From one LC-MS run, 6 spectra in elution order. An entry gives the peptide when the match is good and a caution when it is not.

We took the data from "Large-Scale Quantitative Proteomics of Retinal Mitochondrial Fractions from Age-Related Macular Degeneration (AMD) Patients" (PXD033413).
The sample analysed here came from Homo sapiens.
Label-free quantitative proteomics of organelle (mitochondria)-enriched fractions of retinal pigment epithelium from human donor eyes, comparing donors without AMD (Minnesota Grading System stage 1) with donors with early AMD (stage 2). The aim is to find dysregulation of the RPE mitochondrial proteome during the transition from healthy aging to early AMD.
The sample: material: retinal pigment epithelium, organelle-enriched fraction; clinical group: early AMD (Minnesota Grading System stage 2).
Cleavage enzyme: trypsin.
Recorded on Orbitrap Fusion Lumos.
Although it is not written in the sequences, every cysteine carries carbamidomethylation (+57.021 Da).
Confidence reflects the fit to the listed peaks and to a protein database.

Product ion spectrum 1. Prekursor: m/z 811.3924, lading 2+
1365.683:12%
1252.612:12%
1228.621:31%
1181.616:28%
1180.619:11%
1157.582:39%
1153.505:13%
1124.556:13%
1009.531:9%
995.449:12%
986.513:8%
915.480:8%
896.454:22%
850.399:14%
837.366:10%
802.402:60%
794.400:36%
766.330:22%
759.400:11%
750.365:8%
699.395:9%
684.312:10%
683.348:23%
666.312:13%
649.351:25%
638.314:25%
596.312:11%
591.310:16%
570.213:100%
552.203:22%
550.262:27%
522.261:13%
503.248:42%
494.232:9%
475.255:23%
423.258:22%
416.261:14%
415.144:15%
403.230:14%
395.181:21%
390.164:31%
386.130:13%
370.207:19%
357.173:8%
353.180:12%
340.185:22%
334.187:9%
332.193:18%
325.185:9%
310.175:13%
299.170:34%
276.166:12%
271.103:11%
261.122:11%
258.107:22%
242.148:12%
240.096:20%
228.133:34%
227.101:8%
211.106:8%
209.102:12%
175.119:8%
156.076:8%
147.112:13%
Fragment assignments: none made
Best match: unassigned

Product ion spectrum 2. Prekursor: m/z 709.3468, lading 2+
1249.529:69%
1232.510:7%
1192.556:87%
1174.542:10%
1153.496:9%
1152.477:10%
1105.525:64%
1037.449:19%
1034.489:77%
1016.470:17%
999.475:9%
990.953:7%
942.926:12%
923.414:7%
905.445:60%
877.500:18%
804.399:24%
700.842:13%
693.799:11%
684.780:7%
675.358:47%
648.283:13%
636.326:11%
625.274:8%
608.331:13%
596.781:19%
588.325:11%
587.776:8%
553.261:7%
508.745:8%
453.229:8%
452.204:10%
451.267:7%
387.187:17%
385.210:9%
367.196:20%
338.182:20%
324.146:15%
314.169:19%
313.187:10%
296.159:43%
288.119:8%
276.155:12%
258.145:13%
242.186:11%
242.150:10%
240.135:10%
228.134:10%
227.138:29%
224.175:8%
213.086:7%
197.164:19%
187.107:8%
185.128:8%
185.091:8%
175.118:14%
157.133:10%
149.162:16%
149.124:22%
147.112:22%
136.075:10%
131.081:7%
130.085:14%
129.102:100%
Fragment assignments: none made
Best match: no peptide assigned

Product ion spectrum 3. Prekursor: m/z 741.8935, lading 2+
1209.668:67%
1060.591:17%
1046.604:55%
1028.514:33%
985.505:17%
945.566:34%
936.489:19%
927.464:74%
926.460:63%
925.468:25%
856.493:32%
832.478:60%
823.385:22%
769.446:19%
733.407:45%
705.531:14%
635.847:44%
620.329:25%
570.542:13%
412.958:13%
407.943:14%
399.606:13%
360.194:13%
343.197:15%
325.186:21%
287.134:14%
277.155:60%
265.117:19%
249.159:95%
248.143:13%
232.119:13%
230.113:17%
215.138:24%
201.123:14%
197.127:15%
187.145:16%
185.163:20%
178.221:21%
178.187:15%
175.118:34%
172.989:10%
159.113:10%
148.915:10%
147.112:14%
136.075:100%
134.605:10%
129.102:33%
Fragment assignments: none made
Best match: no peptide assigned

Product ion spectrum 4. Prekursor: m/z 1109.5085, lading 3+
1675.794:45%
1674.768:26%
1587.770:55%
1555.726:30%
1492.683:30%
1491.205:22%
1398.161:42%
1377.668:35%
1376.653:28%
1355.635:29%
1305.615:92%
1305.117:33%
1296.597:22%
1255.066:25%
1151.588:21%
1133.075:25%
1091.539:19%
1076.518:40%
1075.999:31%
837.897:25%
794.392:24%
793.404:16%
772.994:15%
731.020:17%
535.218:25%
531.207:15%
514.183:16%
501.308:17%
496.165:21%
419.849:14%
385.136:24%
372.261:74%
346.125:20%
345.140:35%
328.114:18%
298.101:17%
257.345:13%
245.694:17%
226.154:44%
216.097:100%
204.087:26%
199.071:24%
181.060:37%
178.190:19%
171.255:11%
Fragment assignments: 372.261: y3 +PKK, 501.308: y4 +E, 793.404: y6 +YE, 1376.653: y11, 1587.770: y13 +PN, 794.392: y13(2+), 1674.768: y14 +S, 837.897: y14(2+), 1075.999: y18(2+), 1305.117: y22(2+), 1398.161: y24(2+) +SV, 1491.205: y26(2+) +GE, 1555.726: y27(2+) +E, 216.097: b2 +SQ, 345.140: b3 +E, 531.207: b5 +GE, 1296.597: y22-17(2+), 199.071: b2-17, 328.114: b3-17, 385.136: b4-17, 514.183: b5-17, 226.154: internal PK, 346.125: internal TED, 1305.615: y22(2+) iso1, 1377.668: y11 iso1
Best match: SQEGESVTEDISFLESPNPENKDYEEPKK isolated at M+1 (prob. 90%)

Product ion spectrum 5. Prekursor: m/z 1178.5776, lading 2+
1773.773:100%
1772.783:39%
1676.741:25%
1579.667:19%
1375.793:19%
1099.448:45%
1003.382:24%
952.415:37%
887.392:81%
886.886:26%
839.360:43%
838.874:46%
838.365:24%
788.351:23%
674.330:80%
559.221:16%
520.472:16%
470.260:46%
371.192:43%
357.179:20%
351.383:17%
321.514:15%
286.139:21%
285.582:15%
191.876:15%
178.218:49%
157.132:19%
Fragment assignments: none made
Best match: no confident match

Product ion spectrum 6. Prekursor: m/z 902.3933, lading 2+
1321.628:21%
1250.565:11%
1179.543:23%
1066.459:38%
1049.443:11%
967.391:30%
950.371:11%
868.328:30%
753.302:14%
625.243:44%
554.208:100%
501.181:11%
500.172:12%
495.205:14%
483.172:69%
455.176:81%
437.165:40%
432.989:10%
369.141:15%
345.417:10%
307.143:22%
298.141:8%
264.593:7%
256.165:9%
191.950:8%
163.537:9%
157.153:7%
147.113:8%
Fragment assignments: none made
Best match: no reliable match